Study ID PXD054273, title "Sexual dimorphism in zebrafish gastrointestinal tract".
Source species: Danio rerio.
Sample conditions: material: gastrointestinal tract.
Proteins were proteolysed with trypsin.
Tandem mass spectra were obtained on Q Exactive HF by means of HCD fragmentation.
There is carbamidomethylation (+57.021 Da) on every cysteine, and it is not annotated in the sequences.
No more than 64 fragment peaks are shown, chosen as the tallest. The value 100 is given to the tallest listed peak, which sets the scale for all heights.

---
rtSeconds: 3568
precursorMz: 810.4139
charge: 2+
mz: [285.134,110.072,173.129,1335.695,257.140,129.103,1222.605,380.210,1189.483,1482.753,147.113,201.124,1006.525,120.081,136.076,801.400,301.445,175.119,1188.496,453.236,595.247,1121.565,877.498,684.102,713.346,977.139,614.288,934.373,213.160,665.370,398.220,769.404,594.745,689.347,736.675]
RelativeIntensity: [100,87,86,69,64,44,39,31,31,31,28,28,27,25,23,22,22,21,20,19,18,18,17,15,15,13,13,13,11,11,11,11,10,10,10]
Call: HFLTDEGFQSGIIR (very high)
Modifications: none; Molecular formula: C73H110N20O22; Calculated monoisotopic mass: 1618.8104 Da; Share of listed intensity explained: 57%; Backbone bonds with an ion: 7 of 13; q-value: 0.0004; Protein: Aminopeptidase (erap2, B1H1J0); Species: Danio rerio; Observed mass: 1618.813 Da; Order not fixed by the main ion series: G7-I13
Fragment ions:
b2: 285.134
immonium H: 110.072
y12: 1335.695
a2: 257.140
y11: 1222.605
b3-H2O: 380.210
y13: 1482.753
y9: 1006.525
immonium F: 120.081
precursor-H2O²⁺: 801.400
y1: 175.119
y10: 1121.565
y8: 877.498
b5: 614.288
b3: 398.220